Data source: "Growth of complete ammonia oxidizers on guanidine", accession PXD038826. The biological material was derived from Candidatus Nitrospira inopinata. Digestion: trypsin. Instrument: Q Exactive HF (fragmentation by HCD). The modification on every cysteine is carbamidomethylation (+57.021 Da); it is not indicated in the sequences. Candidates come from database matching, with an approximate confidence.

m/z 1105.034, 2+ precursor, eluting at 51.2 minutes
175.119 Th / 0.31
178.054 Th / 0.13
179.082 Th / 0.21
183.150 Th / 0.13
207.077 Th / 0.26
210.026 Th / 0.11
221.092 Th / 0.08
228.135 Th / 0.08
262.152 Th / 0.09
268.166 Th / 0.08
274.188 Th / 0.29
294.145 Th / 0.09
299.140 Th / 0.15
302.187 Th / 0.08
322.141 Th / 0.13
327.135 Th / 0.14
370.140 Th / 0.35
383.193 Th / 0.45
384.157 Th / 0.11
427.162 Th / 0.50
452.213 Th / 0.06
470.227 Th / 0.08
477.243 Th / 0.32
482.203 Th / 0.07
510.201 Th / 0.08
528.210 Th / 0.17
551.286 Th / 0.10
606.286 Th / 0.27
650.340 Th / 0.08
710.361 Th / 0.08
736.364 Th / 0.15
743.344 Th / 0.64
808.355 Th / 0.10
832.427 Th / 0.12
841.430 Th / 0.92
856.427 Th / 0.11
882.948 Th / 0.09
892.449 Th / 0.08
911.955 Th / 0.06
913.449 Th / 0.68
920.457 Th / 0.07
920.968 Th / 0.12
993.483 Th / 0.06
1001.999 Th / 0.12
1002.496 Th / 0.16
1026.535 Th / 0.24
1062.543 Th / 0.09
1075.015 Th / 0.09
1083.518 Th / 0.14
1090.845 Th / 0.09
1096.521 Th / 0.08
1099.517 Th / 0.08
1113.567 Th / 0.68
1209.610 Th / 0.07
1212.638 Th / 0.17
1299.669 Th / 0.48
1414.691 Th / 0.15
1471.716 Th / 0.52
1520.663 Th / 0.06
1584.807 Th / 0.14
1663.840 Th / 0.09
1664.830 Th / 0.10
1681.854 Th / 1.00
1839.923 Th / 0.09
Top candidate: [Carbamyl]-YYGTPLGDSVSLGIHESQSR
Assignment confidence: 90%
Modified residues: carbamylation on the N-terminus; Calculated mass: 2208.0447 Da; Matched intensity: 81%; Protein match: Metal-dependent carboxypeptidase (NITINOP_1893, A0A0S4KQY7); Protein positions: 289-308; Protein's organism: Candidatus Nitrospira
Matched peaks:
175.119 Th / 0.31 y1
178.054 Th / 0.13 ?
179.082 Th / 0.21 a1
183.150 Th / 0.13 ?
207.077 Th / 0.26 b1
210.026 Th / 0.11 ?
221.092 Th / 0.08 YG internal
228.135 Th / 0.08 ?
262.152 Th / 0.09 y2
268.166 Th / 0.08 PLG internal
274.188 Th / 0.29 ?
294.145 Th / 0.09 ?
299.140 Th / 0.15 ?
302.187 Th / 0.08 ?
322.141 Th / 0.13 YGT internal
327.135 Th / 0.14 ?
370.140 Th / 0.35 b2
383.193 Th / 0.45 PLGD internal
384.157 Th / 0.11 ?
427.162 Th / 0.50 b3
452.213 Th / 0.06 ?
470.227 Th / 0.08 PLGDS internal
477.243 Th / 0.32 y4
482.203 Th / 0.07 HESQ internal
510.201 Th / 0.08 b4-H2O
528.210 Th / 0.17 b4
551.286 Th / 0.10 ?
606.286 Th / 0.27 y5
650.340 Th / 0.08 y12++
710.361 Th / 0.08 ?
736.364 Th / 0.15 y14++
743.344 Th / 0.64 y6
808.355 Th / 0.10 ?
832.427 Th / 0.12 y16-H2O++
841.430 Th / 0.92 y16++
856.427 Th / 0.11 y7
882.948 Th / 0.09 y17-H2O++
892.449 Th / 0.08 ?
911.955 Th / 0.06 y18-NH3++
913.449 Th / 0.68 y8
920.457 Th / 0.07 y18++
920.968 Th / 0.12 ?
993.483 Th / 0.06 y19-NH3++
1001.999 Th / 0.12 y19++
1002.496 Th / 0.16 y19++ isotope
1026.535 Th / 0.24 y9
1062.543 Th / 0.09 ?
1075.015 Th / 0.09 ?
1083.518 Th / 0.14 ?
1090.845 Th / 0.09 ?
1096.521 Th / 0.08 precursor-NH3++
1099.517 Th / 0.08 ?
1113.567 Th / 0.68 y10
1209.610 Th / 0.07 ?
1212.638 Th / 0.17 y11
1299.669 Th / 0.48 y12
1414.691 Th / 0.15 y13
1471.716 Th / 0.52 y14
1520.663 Th / 0.06 ?
1584.807 Th / 0.14 y15
1663.840 Th / 0.09 y16-H2O
1664.830 Th / 0.10 y16-NH3
1681.854 Th / 1.00 y16
1839.923 Th / 0.09 y18